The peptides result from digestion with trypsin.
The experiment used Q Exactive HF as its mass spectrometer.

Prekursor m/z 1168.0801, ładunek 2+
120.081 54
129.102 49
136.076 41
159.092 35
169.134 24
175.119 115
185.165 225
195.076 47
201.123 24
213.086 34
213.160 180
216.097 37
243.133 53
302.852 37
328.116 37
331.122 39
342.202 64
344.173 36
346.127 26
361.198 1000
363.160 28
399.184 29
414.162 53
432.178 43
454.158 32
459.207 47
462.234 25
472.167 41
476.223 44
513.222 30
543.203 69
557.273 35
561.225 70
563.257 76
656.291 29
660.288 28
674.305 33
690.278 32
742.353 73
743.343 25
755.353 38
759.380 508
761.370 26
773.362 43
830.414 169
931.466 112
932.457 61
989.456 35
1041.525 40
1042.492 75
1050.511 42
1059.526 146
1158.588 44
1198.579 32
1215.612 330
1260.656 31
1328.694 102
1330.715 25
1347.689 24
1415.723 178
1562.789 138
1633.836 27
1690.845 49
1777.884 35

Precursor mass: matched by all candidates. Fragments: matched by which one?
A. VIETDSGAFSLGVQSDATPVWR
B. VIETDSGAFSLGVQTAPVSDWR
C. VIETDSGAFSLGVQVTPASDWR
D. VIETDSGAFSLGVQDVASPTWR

Candidate B, VIETDSGAFSLGVQTAPVSDWR. Matched fragment ions of the b and y series: 15 for A, 19 for B, 17 for C and 15 for D.

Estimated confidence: 99%
Marked peaks:
361.198: y2
759.380: y6
1215.612: y11
185.165: a2
213.160: b2
1415.723: y13
830.414: y7
1059.526: y9
1562.789: y14
175.119: y1
931.466: y8
1328.694: y12
563.257: y4
1042.492: y9-NH3
742.353: y6-NH3
342.202: b3
120.081: Imm-F
243.133: int. IE
1690.845: y16
459.207: int. IETD
1158.588: y10
476.223: y3
773.362: b8
331.122: int. DSGA
755.353: b8-H2O
216.097: int. SGA
344.173: y2-NH3
159.092: Imm-W
989.456: b10-H2O
1777.884: y17
1198.579: y11-NH3
399.184: int. PVSD
1633.836: y15
201.123: int. SL